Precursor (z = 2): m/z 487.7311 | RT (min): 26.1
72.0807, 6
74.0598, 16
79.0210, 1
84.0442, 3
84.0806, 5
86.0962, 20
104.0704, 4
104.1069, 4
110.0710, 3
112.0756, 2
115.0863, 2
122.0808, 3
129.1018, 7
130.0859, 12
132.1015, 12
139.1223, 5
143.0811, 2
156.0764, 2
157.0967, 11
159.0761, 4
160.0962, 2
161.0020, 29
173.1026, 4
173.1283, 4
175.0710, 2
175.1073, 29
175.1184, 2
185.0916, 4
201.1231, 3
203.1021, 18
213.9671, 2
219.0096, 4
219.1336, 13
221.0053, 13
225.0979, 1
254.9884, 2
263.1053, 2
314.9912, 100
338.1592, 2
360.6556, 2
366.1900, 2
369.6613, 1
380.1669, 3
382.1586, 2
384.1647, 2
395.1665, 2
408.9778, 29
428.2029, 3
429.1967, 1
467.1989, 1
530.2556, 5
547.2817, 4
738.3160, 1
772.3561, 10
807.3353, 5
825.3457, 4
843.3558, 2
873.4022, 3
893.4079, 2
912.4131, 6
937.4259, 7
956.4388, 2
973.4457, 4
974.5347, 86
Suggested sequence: TTNQHSSSL, probability 0.99
Calculated mass: 973.4465 Da
Error: +1.2 ppm
Explained intensity: 28%
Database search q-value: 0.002
Source protein: Ubiquitin-associated protein 2-like (UBAP2L, Q14157)
Protein's organism: Homo sapiens
Precursor neutral mass: 973.448 Da
Order not shown by the fragments: N3-Q4, H5-S7
Annotation: [(74.0598, "a1+"), (84.0442, "imm(Q-NH3)"), (86.0962, "imm(L/I)"), (110.0710, "imm(H)"), (132.1015, "y1+"), (175.1073, "a2+"), (185.0916, "b2-H2O+"), (201.1231, "y2-H2O+"), (203.1021, "b2+"), (219.1336, "y2+"), (369.6613, "b7-H2O++"), (380.1669, "int(NQH)"), (428.2029, "y8-H2O++"), (467.1989, "int(NQHS)"), (530.2556, "y5+"), (738.3160, "b7-H2O+"), (772.3561, "y7+"), (825.3457, "b8-H2O+"), (843.3558, "b8+"), (873.4022, "y8+")]

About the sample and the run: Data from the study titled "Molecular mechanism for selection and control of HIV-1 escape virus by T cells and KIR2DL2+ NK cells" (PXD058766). The study covers Homo sapiens and Human immunodeficiency virus 1. Prep note: protease digestion skipped. Instrument for these spectra: Q Exactive HF.